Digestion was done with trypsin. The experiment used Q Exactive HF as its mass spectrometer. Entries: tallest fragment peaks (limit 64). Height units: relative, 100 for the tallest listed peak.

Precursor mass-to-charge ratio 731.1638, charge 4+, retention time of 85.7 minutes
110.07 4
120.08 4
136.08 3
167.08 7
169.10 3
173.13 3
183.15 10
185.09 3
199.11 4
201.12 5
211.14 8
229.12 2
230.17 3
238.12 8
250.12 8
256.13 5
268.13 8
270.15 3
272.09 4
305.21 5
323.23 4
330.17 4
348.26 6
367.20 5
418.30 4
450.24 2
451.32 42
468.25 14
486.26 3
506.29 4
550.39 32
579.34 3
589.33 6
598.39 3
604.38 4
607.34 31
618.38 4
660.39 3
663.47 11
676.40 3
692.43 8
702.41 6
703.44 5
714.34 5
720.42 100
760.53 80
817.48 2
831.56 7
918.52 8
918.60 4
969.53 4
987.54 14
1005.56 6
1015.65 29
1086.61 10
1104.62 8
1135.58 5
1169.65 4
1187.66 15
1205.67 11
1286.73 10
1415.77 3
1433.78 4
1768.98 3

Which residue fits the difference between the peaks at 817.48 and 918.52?
The gap is 101.04, which matches threonine (T), residue mass 101.05.

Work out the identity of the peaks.
451.32 y1+
550.39 y2+
663.47 y3+
760.53 y4+
831.56 y5+
918.60 y6+
1015.65 y7+
506.29 b2+
607.34 b3+
720.42 b4+
817.48 b5+
918.52 b6+
1005.56 b7+
1104.62 b8+
1205.67 b9+
1433.78 b11+
589.33 b3-H2O+
702.41 b4-H2O+
987.54 b7-H2O+
1086.61 b8-H2O+
1187.66 b9-H2O+
1286.73 b10-H2O+
1415.77 b11-H2O+
579.34 a3+
692.43 a4+
167.08 internal-PS-H2O
169.10 internal-AP
173.13 internal-VT-CO
183.15 internal-LP-CO
185.09 internal-PS
199.11 internal-PT
201.12 internal-VT
211.14 internal-LP
229.12 internal-VE
238.12 internal-SAP-H2O
256.13 internal-SAP
330.17 internal-TVE
486.26 internal-PTSVT
305.21 tag ion

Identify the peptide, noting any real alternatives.
(tmtpro)-SNTLPTSVTVEISDSAPSAPLVK(tmtpro)
Confidence in the match: 99%
Other candidates: none

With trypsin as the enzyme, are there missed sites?
There are none.

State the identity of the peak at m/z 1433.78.
The peak at m/z 1433.78 is the ion b11+, which here means the first 11 residues (SNTLPTSVTVE), charge 1+.

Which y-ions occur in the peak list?
y1, y2, y3, y4, y5, y6 and y7.